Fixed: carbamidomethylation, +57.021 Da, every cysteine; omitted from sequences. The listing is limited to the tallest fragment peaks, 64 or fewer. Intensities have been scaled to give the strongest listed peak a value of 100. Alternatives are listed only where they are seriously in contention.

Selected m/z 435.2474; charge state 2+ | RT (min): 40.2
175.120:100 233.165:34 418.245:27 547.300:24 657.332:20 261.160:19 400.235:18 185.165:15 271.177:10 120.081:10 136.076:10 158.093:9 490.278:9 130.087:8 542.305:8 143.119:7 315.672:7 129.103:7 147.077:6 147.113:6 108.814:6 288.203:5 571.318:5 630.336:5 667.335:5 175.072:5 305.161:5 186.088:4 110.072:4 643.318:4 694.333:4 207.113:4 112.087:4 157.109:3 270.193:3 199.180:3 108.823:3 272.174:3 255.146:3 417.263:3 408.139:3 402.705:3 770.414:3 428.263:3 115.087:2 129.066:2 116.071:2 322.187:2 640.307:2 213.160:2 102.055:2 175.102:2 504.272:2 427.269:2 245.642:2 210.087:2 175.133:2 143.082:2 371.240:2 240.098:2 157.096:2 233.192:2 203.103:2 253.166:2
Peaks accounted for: {"y1": 175.12, "y2": 272.17, "y3": 371.24, "y4": 428.26, "y5": 542.31, "y6": 657.33, "y7": 770.41, "b2": 213.16, "y1-H2O": 157.11, "y1-NH3": 158.09, "y2-NH3": 255.15, "y6-NH3": 640.31, "a2": 185.17, "imm. R-NH3": 112.09}
Rank 1: VIDNGVPR
Reliability: 0.99
Mods: none | Formula: C37H64N12O12 | Calculated mass: 868.4767 Da | Matched intensity: 36% | Bonds covered: 7 of 7

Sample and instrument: Digestion enzyme: trypsin. Fragment ions were generated by HCD.